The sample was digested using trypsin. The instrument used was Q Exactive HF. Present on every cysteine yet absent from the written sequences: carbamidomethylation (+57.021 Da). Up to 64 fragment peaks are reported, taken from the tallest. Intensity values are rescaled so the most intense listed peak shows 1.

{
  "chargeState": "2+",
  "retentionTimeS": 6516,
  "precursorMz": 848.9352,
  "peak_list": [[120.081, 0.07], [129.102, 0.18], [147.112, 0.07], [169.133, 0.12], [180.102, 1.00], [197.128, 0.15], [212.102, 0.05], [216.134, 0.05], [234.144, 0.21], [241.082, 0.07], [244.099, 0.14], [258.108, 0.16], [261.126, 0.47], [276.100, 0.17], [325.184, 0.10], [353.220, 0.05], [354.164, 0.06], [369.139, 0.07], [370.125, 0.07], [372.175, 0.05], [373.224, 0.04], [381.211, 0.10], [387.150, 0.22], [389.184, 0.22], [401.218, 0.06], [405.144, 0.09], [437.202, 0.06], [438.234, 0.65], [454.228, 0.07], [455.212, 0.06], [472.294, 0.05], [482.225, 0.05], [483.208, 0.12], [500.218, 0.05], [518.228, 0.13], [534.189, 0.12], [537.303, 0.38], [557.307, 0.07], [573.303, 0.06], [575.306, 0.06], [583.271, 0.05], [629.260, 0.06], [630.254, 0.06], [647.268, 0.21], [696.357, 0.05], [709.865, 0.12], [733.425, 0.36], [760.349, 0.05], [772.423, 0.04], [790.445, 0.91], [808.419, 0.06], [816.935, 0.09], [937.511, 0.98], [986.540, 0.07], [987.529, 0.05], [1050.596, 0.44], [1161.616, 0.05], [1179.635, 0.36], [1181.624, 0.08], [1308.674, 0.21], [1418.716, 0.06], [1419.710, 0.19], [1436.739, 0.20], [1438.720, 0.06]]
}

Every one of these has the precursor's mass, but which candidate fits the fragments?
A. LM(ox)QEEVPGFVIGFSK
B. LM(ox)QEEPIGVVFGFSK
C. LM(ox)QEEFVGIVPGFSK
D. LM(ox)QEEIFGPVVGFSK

Choice D, LM(ox)QEEIFGPVVGFSK.

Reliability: 99%
Marked peaks: y1 at 147.11; y2 at 234.14; y3 at 381.21; y4 at 438.23; y5 at 537.30; y7 at 733.43; y8 at 790.45; y9 at 937.51; y10 at 1050.60; y11 at 1179.64; y12 at 1308.67; y13 at 1436.74; b2 at 261.13; b3 at 389.18; b4 at 518.23; b5 at 647.27; b6 at 760.35; y1-H2O at 129.10; y2-H2O at 216.13; y13-H2O at 1418.72; y13-NH3 at 1419.71; y13-H2O++ at 709.87; b2-CH4SO at 197.13; b3-CH4SO at 325.18; b4-CH4SO at 454.23; b4-H2O at 500.22; b5-CH4SO at 583.27; b5-H2O at 629.26; b6-CH4SO at 696.36; precursor-CH4SO++ at 816.94; internal QE at 258.11; internal M(ox)Q at 276.10; internal GPVV at 353.22; internal EEI-H2O at 354.16; internal QEE-H2O at 369.14; internal EEI at 372.18; internal QEE at 387.15; internal FGPV at 401.22; internal M(ox)QE at 405.14; internal M(ox)QEE at 534.19; imm F at 120.08